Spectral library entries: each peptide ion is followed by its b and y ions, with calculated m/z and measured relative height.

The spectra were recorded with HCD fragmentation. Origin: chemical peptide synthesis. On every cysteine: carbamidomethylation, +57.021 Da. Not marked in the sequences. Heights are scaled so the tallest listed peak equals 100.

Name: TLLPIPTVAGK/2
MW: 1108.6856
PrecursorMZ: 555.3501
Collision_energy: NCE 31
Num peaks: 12
215.139 86 b2+
275.171 3 y3+
286.674 2 y6++
328.223 9 b3+
374.240 3 y4+
391.742 16 y8++
448.284 14 y9++
475.287 1 y5+
572.340 68 y6+
685.424 7 y7+
782.477 100 y8+
895.561 19 y9+

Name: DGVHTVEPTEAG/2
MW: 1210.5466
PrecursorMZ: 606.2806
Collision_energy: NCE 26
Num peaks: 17
147.076 51 y2+
276.119 8 y3+
369.674 3 b7++
377.167 2 y4+
409.183 7 b4+
418.201 12 b8++
468.725 15 b9++
474.219 28 y5+
510.231 18 b5+
533.246 45 b10++
568.765 24 b11++
603.262 2 y6+
609.299 20 b6+
738.342 100 b7+
835.394 4 b8+
936.442 25 b9+
1065.485 48 b10+

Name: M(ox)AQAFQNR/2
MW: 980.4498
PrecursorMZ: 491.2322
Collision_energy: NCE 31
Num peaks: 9
175.119 41 y1+
219.080 28 b2+
289.162 9 y2+
347.138 16 b3+
417.220 36 y3+
564.289 44 y4+
635.326 100 y5+
763.385 91 y6+
834.422 33 y7+

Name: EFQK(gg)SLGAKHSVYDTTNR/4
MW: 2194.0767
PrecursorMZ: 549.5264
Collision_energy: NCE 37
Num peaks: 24
175.119 15 y1+
277.118 3 b2+
289.162 13 y2+
324.161 4 b4++
385.177 1 y6++
390.210 33 y3+
405.177 2 b3+
424.219 1 b6++
431.218 2 y11+++
491.257 100 y4+
546.757 20 y9++
606.284 84 y5+
610.805 6 y10++
640.329 2 y16+++
646.323 7 y11++
664.341 3 b11++
674.834 23 y12++
731.376 6 y13++
769.348 85 y6+
774.892 10 y14++
868.416 21 y7+
895.961 1 y15++
955.448 46 y8+
1092.507 19 y9+

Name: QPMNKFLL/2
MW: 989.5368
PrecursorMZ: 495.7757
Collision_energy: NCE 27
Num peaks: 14
132.102 100 y1+
226.119 5 b2+
245.186 52 y2+
357.159 5 b3+
383.220 7 y6++
392.254 5 y3+
430.228 20 b7++
431.746 14 y7++
471.202 7 b4+
520.349 18 y4+
634.392 29 y5+
765.433 25 y6+
859.449 7 b7+
862.486 4 y7+

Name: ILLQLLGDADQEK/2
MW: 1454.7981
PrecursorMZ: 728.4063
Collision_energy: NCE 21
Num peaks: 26
147.113 4 y1+
227.175 37 b2+
276.155 4 y2+
340.259 16 b3+
404.214 4 y3+
468.318 31 b4+
519.241 7 y4+
558.780 10 y10++
581.402 43 b5+
590.278 9 y5+
615.322 48 y11++
671.864 6 y12++
694.486 39 b6+
705.305 14 y6+
751.508 6 b7+
762.326 100 y7+
866.535 3 b8+
875.411 53 y8+
937.572 3 b9+
988.495 32 y9+
1052.599 2 b10+
1116.553 18 y10+
1180.657 2 b11+
1229.637 16 y11+
1309.700 3 b12+
1342.721 2 y12+

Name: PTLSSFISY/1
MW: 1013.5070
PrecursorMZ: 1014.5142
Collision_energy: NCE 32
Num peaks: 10
182.081 5 y1+
199.108 67 b2+
269.113 18 y2+
312.192 61 b3+
382.197 4 y3+
399.224 91 b4+
486.256 53 b5+
633.324 100 b6+
746.408 30 b7+
833.440 9 b8+